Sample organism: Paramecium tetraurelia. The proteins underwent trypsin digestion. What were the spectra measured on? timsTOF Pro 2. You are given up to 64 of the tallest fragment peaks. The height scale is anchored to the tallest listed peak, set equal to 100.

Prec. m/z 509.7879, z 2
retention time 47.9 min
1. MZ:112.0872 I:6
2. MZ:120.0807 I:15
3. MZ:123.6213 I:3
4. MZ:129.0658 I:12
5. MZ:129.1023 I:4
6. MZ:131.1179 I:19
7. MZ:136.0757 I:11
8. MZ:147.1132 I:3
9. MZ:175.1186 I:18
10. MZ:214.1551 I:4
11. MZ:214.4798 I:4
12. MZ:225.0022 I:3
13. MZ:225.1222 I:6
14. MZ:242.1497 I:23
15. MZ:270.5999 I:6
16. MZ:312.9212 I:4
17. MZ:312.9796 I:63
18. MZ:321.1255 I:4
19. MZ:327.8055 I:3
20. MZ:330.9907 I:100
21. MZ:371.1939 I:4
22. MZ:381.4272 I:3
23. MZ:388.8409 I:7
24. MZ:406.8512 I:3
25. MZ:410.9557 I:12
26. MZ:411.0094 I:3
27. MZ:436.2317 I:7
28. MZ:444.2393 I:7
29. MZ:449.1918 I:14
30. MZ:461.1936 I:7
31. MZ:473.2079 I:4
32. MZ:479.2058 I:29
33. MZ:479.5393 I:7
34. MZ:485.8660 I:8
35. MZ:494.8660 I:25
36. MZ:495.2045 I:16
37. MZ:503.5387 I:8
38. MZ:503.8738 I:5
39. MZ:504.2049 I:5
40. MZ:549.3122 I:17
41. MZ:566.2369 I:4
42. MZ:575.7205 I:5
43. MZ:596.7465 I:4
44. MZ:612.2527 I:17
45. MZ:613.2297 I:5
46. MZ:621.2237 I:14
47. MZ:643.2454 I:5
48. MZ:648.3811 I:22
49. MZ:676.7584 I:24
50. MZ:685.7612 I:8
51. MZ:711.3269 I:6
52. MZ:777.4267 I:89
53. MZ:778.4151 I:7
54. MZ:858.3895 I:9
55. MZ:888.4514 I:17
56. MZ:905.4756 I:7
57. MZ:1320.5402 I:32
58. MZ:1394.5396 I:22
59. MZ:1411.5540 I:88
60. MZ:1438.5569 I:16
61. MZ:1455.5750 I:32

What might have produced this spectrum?
LQEVLNFR, confident

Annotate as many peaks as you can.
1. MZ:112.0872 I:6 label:R-NH3 immonium
2. MZ:120.0807 I:15 label:F immonium
3. MZ:123.6213 I:3 label:unknown
4. MZ:129.0658 I:12 label:unknown
5. MZ:129.1023 I:4 label:unknown
6. MZ:131.1179 I:19 label:unknown
7. MZ:136.0757 I:11 label:unknown
8. MZ:147.1132 I:3 label:unknown
9. MZ:175.1186 I:18 label:y_1
10. MZ:214.1551 I:4 label:a_2
11. MZ:214.4798 I:4 label:unknown
12. MZ:225.0022 I:3 label:unknown
13. MZ:225.1222 I:6 label:b_2-NH3
14. MZ:242.1497 I:23 label:b_2
15. MZ:270.5999 I:6 label:unknown
16. MZ:312.9212 I:4 label:unknown
17. MZ:312.9796 I:63 label:unknown
18. MZ:321.1255 I:4 label:unknown
19. MZ:327.8055 I:3 label:unknown
20. MZ:330.9907 I:100 label:unknown
21. MZ:371.1939 I:4 label:b_3
22. MZ:381.4272 I:3 label:unknown
23. MZ:388.8409 I:7 label:unknown
24. MZ:406.8512 I:3 label:unknown
25. MZ:410.9557 I:12 label:unknown
26. MZ:411.0094 I:3 label:unknown
27. MZ:436.2317 I:7 label:y_3
28. MZ:444.2393 I:7 label:y_7-H2O++
29. MZ:449.1918 I:14 label:unknown
30. MZ:461.1936 I:7 label:unknown
31. MZ:473.2079 I:4 label:unknown
32. MZ:479.2058 I:29 label:unknown
33. MZ:479.5393 I:7 label:unknown
34. MZ:485.8660 I:8 label:unknown
35. MZ:494.8660 I:25 label:unknown
36. MZ:495.2045 I:16 label:unknown
37. MZ:503.5387 I:8 label:unknown
38. MZ:503.8738 I:5 label:unknown
39. MZ:504.2049 I:5 label:unknown
40. MZ:549.3122 I:17 label:y_4
41. MZ:566.2369 I:4 label:unknown
42. MZ:575.7205 I:5 label:unknown
43. MZ:596.7465 I:4 label:unknown
44. MZ:612.2527 I:17 label:unknown
45. MZ:613.2297 I:5 label:unknown
46. MZ:621.2237 I:14 label:unknown
47. MZ:643.2454 I:5 label:unknown
48. MZ:648.3811 I:22 label:y_5
49. MZ:676.7584 I:24 label:unknown
50. MZ:685.7612 I:8 label:unknown
51. MZ:711.3269 I:6 label:unknown
52. MZ:777.4267 I:89 label:y_6
53. MZ:778.4151 I:7 label:unknown
54. MZ:858.3895 I:9 label:unknown
55. MZ:888.4514 I:17 label:y_7-NH3
56. MZ:905.4756 I:7 label:y_7
57. MZ:1320.5402 I:32 label:unknown
58. MZ:1394.5396 I:22 label:unknown
59. MZ:1411.5540 I:88 label:unknown
60. MZ:1438.5569 I:16 label:unknown
61. MZ:1455.5750 I:32 label:unknown